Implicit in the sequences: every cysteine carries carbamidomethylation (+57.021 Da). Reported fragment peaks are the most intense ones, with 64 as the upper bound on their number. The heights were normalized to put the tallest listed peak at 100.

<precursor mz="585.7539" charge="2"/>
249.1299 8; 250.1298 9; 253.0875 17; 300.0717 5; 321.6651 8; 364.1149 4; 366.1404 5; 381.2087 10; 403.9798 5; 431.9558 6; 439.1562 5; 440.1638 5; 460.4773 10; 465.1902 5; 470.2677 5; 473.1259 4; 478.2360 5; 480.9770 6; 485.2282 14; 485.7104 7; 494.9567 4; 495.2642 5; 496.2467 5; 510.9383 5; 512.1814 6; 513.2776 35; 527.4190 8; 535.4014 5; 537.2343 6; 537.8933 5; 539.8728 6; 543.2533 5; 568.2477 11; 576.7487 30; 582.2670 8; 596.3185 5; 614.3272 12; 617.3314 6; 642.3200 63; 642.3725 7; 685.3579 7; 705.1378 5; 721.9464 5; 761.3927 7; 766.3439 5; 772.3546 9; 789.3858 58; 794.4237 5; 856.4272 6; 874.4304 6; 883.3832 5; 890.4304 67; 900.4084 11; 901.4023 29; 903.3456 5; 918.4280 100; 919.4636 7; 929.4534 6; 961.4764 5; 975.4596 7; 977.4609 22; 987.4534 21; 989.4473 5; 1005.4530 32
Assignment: QRIDEFESM(ox)
Certainty: high
Next best: -
Bond coverage: 5 of 8 | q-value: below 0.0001 | Residues the ladder does not order: Q1-D4
Ions assigned:
mz,ion
253.09,y_2
321.67,b_5 2+
364.11,y_3-H2O
495.26,b_4-H2O
496.25,b_4-NH3
513.28,b_4
576.75,prec-H2O 2+
614.33,a_5
642.32,b_5
761.39,a_6
772.35,b_6-NH3
789.39,b_6
890.43,a_7
900.41,b_7-H2O
901.40,b_7-NH3
918.43,b_7
987.45,b_8-H2O
1005.45,b_8

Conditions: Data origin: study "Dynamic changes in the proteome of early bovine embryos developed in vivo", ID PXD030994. Species of origin: Bos taurus. Sample conditions: strain: Holstein (donor dams); material: pooled embryos; setting: developed in vivo; time: 8-12 cell stage. The sample was digested using trypsin. Instrument | timsTOF Pro.